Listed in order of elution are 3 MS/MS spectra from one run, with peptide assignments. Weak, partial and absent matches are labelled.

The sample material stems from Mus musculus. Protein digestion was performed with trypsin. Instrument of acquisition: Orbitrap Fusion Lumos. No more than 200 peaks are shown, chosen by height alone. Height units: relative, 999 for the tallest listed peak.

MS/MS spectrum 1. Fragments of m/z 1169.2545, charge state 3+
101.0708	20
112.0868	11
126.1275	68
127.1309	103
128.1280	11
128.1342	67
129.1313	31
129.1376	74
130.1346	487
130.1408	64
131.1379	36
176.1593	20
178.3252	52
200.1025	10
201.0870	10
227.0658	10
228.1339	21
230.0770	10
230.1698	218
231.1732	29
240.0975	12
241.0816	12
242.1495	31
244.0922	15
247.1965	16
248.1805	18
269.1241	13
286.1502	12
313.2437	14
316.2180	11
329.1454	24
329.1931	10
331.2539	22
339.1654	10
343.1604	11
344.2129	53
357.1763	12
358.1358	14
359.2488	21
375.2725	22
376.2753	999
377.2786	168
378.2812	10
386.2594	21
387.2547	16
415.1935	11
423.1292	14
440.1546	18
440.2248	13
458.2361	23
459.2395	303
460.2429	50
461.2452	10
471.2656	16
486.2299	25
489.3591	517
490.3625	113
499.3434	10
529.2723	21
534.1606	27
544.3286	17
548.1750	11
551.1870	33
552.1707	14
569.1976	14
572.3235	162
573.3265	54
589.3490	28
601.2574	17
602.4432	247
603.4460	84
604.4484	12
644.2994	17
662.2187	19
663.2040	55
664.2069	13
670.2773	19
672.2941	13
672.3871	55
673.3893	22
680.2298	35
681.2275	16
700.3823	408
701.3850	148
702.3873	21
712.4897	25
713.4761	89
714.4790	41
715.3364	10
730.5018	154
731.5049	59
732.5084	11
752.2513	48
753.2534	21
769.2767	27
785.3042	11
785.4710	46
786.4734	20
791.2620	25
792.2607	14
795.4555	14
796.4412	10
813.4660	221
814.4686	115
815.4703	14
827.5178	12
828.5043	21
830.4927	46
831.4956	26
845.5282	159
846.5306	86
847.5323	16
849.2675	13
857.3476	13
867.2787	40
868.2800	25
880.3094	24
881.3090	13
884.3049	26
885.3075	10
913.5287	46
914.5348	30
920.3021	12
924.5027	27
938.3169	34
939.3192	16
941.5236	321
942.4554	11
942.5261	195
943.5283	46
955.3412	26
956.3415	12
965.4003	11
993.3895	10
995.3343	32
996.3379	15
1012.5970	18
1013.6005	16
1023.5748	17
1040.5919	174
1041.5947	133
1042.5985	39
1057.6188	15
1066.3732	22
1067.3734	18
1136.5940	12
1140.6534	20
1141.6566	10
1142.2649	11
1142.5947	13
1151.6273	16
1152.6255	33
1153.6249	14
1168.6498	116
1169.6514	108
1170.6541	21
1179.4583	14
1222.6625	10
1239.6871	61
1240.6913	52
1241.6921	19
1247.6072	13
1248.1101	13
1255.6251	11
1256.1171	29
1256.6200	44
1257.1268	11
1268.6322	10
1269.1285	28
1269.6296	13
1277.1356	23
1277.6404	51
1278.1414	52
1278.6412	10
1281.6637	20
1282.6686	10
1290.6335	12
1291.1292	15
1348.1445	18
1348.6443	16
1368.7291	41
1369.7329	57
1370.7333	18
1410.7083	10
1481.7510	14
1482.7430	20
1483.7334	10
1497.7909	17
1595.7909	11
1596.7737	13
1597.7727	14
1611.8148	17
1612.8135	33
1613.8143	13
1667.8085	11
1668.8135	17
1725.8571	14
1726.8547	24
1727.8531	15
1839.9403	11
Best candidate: (+229.16)-NDLQLQVQAEQDNLADAEERC(+47.98)DQLIK(+229.16)
Est. probability: 0.85
Competing matches: -
Elemental formula: C139[13C]8H243N39[15N]2O55S
Backbone bonds with an ion: 23 of 25
Fragment ions: 101.0708 is imm. Q, 112.0868 is imm. R-NH3, 126.1275 is reporter ion, 127.1309 is reporter ion, 128.1280 is reporter ion, 128.1342 is reporter ion, 129.1313 is reporter ion, 129.1376 is reporter ion, 130.1346 is reporter ion, 130.1408 is reporter ion, 131.1379 is reporter ion, 200.1025 is internal-QA, 201.0870 is internal-AE, 228.1339 is internal-QV, 230.0770 is internal-DN, 230.1698 is whole tag, 231.1732 is whole tag isotope, 242.1495 is internal-LQ, 244.0922 is internal-QD, 286.1502 is internal-ER, 316.2180 is a1+, 329.1454 is internal-QAE, 343.1604 is internal-DNL, 344.2129 is b1+, 357.1763 is internal-DLQ, 358.1358 is internal-QDN, 359.2488 is y1-NH3+, 376.2753 is y1+, 377.2786 is y1+ isotope, 378.2812 is y1+ 2nd isotope, 415.1935 is internal-EER, 423.1292 is internal-RC(+47.98)D, 459.2395 is b2+, 460.2429 is b2+ isotope, 461.2452 is b2+ 2nd isotope, 486.2299 is internal-AEER, 489.3591 is y2+, 490.3625 is y2+ isotope, 544.3286 is a3+, 551.1870 is internal-RC(+47.98)DQ, 552.1707 is internal-ERC(+47.98)D, 572.3235 is b3+, 573.3265 is b3+ isotope, 602.4432 is y3+, 603.4460 is y3+ isotope, 604.4484 is y3+ 2nd isotope, 672.3871 is a4+, 673.3893 is a4+ isotope, 700.3823 is b4+, 701.3850 is b4+ isotope, 702.3873 is b4+ 2nd isotope, 712.4897 is y4-H2O+, 713.4761 is y4-NH3+, 714.4790 is y4-NH3+ isotope, 730.5018 is y4+, 731.5049 is y4+ isotope, 732.5084 is y4+ 2nd isotope, 785.4710 is a5+, 786.4734 is a5+ isotope, 795.4555 is b5-H2O+, 796.4412 is b5-NH3+, 813.4660 is b5+, 814.4686 is b5+ isotope, 815.4703 is b5+ 2nd isotope, 827.5178 is y5-H2O+, 828.5043 is y5-NH3+, 845.5282 is y5+, 846.5306 is y5+ isotope, 847.5323 is y5+ 2nd isotope, 913.5287 is a6+, 914.5348 is a6+ isotope, 924.5027 is b6-NH3+, 941.5236 is b6+, 942.5261 is b6+ isotope, 943.5283 is b6+ 2nd isotope, 1012.5970 is a7+, 1013.6005 is a7+ isotope, 1023.5748 is b7-NH3+, 1040.5919 is b7+, 1041.5947 is b7+ isotope, 1042.5985 is b7+ 2nd isotope, 1151.6273 is b8-NH3+, 1152.6255 is y7+, 1153.6249 is y7+ isotope, 1222.6625 is b9-NH3+, 1239.6871 is b9+, 1240.6913 is b9+ isotope, 1241.6921 is b9+ 2nd isotope, 1255.6251 is b20++, 1256.1171 is b20++ isotope, 1256.6200 is b20++ 2nd isotope, 1257.1268 is b20++ 3rd isotope, 1281.6637 is y8+, 1282.6686 is y8+ isotope, 1368.7291 is b10+, 1369.7329 is b10+ isotope, 1370.7333 is b10+ 2nd isotope, 1410.7083 is y9+, 1481.7510 is y10+, 1482.7430 is y10+ isotope, 1596.7737 is y11+, 1597.7727 is y11+ isotope, 1611.8148 is b12+, 1612.8135 is b12+ isotope, 1613.8143 is b12+ 2nd isotope, 1667.8085 is y12+, 1668.8135 is y12+ isotope, 1725.8571 is b13+, 1726.8547 is b13+ isotope, 1727.8531 is b13+ 2nd isotope

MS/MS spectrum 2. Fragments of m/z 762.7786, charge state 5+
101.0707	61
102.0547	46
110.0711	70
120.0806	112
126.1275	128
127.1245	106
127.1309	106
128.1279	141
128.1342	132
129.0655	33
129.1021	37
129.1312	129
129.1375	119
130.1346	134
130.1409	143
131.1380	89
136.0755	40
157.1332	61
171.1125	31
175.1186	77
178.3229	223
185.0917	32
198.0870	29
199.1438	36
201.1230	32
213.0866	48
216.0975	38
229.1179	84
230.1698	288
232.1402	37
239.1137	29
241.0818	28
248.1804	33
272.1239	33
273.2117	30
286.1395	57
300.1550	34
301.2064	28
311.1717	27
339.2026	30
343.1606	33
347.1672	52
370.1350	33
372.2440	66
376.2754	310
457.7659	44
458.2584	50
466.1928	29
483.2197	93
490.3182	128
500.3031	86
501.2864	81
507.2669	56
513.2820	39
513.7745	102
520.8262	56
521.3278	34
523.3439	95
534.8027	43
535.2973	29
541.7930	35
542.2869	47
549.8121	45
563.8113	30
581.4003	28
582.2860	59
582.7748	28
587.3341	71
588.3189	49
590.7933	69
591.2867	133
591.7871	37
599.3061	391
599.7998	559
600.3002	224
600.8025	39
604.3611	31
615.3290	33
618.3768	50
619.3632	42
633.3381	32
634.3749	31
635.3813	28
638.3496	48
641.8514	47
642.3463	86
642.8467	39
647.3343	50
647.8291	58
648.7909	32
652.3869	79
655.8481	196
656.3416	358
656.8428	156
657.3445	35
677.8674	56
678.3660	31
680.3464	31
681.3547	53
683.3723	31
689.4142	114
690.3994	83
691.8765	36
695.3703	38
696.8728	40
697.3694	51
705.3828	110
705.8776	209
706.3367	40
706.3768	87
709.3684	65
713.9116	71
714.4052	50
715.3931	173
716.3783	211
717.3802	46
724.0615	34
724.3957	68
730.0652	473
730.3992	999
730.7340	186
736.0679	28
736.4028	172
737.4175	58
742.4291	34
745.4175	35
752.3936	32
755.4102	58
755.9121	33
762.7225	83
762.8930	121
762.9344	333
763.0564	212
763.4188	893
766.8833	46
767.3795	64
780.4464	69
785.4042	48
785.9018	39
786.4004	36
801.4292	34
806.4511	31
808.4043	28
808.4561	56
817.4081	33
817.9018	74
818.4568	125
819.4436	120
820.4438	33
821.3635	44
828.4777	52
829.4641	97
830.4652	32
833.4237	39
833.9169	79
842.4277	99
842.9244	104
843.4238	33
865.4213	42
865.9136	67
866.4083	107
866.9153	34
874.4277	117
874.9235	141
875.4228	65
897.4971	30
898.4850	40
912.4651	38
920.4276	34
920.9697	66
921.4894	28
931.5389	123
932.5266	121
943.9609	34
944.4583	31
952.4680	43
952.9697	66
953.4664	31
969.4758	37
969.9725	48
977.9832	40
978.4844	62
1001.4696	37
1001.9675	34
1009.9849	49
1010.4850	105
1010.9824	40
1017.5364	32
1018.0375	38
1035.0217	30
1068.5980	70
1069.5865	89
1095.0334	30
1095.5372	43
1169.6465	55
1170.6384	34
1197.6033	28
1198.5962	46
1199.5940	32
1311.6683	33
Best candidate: (+229.16)-AAQSQ(+0.98)LS(+79.97)QGDLVVAIDGVNTDTM(+15.99)THLEAQNK(+229.16)
Est. probability: 0.40
Competing matches: (+229.16)-AAQ(+0.98)SQLS(+79.97)QGDLVVAIDGVNTDTM(+15.99)THLEAQNK(+229.16), 0.40; (+229.16)-AAQSQLS(+79.97)Q(+0.98)GDLVVAIDGVNTDTM(+15.99)THLEAQNK(+229.16), 0.05
Fragment ions, assuming the first: 101.0707 is imm. Q, 102.0547 is imm. E, 110.0711 is imm. H, 126.1275 is reporter ion, 127.1245 is reporter ion, 127.1309 is reporter ion, 128.1279 is reporter ion, 128.1342 is reporter ion, 129.1312 is reporter ion, 129.1375 is reporter ion, 130.1346 is reporter ion, 130.1409 is reporter ion, 131.1380 is reporter ion, 230.1698 is whole tag, 272.1239 is internal-DGV, 273.2117 is a1+, 286.1395 is internal-GDL, 300.1550 is internal-AID, 301.2064 is b1+, 372.2440 is b2+, 376.2754 is y1+, 490.3182 is y2+, 500.3031 is b3+, 534.8027 is y7++, 587.3341 is b4+, 618.3768 is y3+, 689.4142 is y4+, 709.3684 is y10++, 716.3783 is b5+, 717.3802 is b5+ isotope, 766.8833 is y11++, 767.3795 is y11++ isotope, 785.4042 is y12-CH4SO++, 785.9018 is y12-CH4SO++ isotope, 786.4004 is y12-CH4SO++ 2nd isotope, 801.4292 is y5-NH3+, 808.4043 is y12-H2O++, 817.4081 is y12++, 818.4568 is y5+, 829.4641 is b6+, 830.4652 is b6+ isotope, 842.4277 is y13-CH4SO++, 842.9244 is y13-CH4SO++ isotope, 843.4238 is y13-CH4SO++ 2nd isotope, 865.4213 is y13-H2O++, 865.9136 is y13-NH3++, 866.4083 is y13-NH3++ isotope, 866.9153 is y13-NH3++ 2nd isotope, 874.4277 is y13++, 874.9235 is y13++ isotope, 875.4228 is y13++ 2nd isotope, 898.4850 is b7-H3PO4+, 931.5389 is y6+, 943.9609 is y15-NH3++, 944.4583 is y15-NH3++ isotope, 952.4680 is y15++, 952.9697 is y15++ isotope, 953.4664 is y15++ 2nd isotope, 977.9832 is y16-CH4SO++, 978.4844 is y16-CH4SO++ isotope, 1001.4696 is y16-NH3++, 1001.9675 is y16-NH3++ isotope, 1009.9849 is y16++, 1010.4850 is y16++ isotope, 1010.9824 is y16++ 2nd isotope, 1068.5980 is y7+, 1169.6465 is y8+, 1198.5962 is b10-H3PO4+, 1199.5940 is b10-H3PO4+ isotope, 1311.6683 is b11-H3PO4+

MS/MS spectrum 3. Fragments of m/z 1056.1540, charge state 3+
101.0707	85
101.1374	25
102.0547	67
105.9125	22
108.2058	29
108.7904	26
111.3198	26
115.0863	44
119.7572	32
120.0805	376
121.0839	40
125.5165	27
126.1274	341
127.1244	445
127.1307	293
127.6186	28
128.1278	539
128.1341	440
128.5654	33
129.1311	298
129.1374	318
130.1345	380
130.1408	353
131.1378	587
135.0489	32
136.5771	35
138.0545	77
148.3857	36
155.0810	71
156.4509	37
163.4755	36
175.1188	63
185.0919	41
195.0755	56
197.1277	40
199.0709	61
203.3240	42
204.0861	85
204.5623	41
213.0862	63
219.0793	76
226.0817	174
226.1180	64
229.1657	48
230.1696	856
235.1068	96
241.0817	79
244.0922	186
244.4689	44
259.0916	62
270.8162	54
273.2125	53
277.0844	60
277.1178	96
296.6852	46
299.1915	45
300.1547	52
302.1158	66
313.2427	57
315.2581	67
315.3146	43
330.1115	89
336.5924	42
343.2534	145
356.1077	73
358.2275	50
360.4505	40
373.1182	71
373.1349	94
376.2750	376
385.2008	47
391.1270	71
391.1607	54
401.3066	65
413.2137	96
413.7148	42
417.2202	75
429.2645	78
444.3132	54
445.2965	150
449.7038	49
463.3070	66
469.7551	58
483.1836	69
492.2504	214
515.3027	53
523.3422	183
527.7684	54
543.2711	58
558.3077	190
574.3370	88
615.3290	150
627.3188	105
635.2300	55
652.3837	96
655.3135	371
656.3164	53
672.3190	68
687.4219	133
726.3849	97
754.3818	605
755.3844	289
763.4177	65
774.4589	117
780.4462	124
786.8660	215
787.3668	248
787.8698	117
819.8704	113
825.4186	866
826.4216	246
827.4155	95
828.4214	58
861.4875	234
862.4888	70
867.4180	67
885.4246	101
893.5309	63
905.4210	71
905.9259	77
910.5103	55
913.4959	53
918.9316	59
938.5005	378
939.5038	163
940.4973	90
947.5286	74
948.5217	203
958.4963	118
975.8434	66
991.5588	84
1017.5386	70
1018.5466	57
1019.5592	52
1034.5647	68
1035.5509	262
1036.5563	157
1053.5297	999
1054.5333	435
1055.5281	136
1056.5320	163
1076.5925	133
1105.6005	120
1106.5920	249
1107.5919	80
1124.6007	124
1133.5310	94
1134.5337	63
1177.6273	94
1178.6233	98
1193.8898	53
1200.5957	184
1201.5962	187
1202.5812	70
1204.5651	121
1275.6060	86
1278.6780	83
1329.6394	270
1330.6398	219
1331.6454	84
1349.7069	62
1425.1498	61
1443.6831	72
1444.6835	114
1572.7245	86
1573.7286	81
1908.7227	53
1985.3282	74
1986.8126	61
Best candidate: (+229.16)-LC(+45.99)YVALDFENEM(+15.99)ATAASSSSLEK(+229.16)S(+79.97)
Est. probability: 0.98
Competing matches: -
Elemental formula: C126[13C]8H215N28[15N]2O49PS3
Backbone bonds with an ion: 16 of 23
Fragment ions: 102.0547 is imm. E, 120.0805 is imm. F, 121.0839 is imm. F isotope, 126.1274 is reporter ion, 127.1244 is reporter ion, 127.1307 is reporter ion, 128.1278 is reporter ion, 128.1341 is reporter ion, 129.1311 is reporter ion, 129.1374 is reporter ion, 130.1345 is reporter ion, 130.1408 is reporter ion, 131.1378 is reporter ion, 219.0793 is internal-M(+15.99)A, 226.0817 is internal-EN-H2O, 230.1696 is whole tag, 244.0922 is internal-EN, 277.0844 is internal-EM(+15.99), 277.1178 is internal-FE, 300.1547 is internal-ALD, 315.2581 is a1+, 343.2534 is b1+, 373.1182 is internal-NEM(+15.99)-H2O, 373.1349 is internal-ENE, 391.1270 is internal-NEM(+15.99), 391.1607 is internal-FEN, 445.2965 is y2-H3PO4+, 492.2504 is b2+, 543.2711 is y2+, 574.3370 is y3-H3PO4+, 627.3188 is a3+, 655.3135 is b3+, 656.3164 is b3+ isotope, 672.3190 is y3+, 687.4219 is y4-H3PO4+, 726.3849 is a4+, 754.3818 is b4+, 755.3844 is b4+ isotope, 774.4589 is y5-H3PO4+, 825.4186 is b5+, 826.4216 is b5+ isotope, 861.4875 is y6-H3PO4+, 862.4888 is y6-H3PO4+ isotope, 910.5103 is a6+, 938.5005 is b6+, 939.5038 is b6+ isotope, 948.5217 is y7-H3PO4+, 1035.5509 is y8-H3PO4+, 1036.5563 is y8-H3PO4+ isotope, 1053.5297 is b7+, 1054.5333 is b7+ isotope, 1055.5281 is b7+ 2nd isotope, 1056.5320 is b7+ 3rd isotope, 1106.5920 is y9-H3PO4+, 1107.5919 is y9-H3PO4+ isotope, 1133.5310 is y8+, 1134.5337 is y8+ isotope, 1177.6273 is y10-H3PO4+, 1178.6233 is y10-H3PO4+ isotope, 1200.5957 is b8+, 1201.5962 is b8+ isotope, 1204.5651 is y9+, 1275.6060 is y10+, 1278.6780 is y11-H3PO4+, 1329.6394 is b9+, 1330.6398 is b9+ isotope, 1331.6454 is b9+ 2nd isotope, 1349.7069 is y12-H3PO4+, 1443.6831 is b10+, 1444.6835 is b10+ isotope, 1572.7245 is b11+, 1573.7286 is b11+ isotope